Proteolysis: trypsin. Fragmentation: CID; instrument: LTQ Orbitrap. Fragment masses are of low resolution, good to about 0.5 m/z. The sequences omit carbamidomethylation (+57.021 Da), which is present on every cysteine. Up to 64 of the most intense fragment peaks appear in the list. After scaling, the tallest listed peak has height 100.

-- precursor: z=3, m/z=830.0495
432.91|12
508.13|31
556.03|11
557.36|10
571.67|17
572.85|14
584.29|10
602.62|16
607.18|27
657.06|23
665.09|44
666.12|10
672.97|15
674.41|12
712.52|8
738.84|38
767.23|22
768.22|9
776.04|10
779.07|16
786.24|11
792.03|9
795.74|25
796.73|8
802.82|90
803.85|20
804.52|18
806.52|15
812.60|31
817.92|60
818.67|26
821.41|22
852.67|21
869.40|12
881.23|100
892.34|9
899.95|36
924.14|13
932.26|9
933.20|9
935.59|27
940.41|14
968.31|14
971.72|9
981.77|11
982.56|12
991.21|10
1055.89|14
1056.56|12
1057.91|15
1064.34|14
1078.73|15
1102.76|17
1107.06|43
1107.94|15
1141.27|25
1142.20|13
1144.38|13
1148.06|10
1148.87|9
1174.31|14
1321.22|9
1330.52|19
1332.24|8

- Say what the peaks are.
  508.13 = y3; 607.18 = y4; 767.23 = y5; 881.23 = y6; 899.95 = y14++; 935.59 = y15++; 1056.56 = y17++; 1107.06 = y18++; 674.41 = b12++; 804.52 = b14++; 1064.34 = b18++; 665.09 = b12-H2O++; 932.26 = b16-H2O++; 768.22 = y5 13C

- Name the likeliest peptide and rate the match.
  QFTNQAGEREADFINCVM(+15.99)WR
How sure: 0.99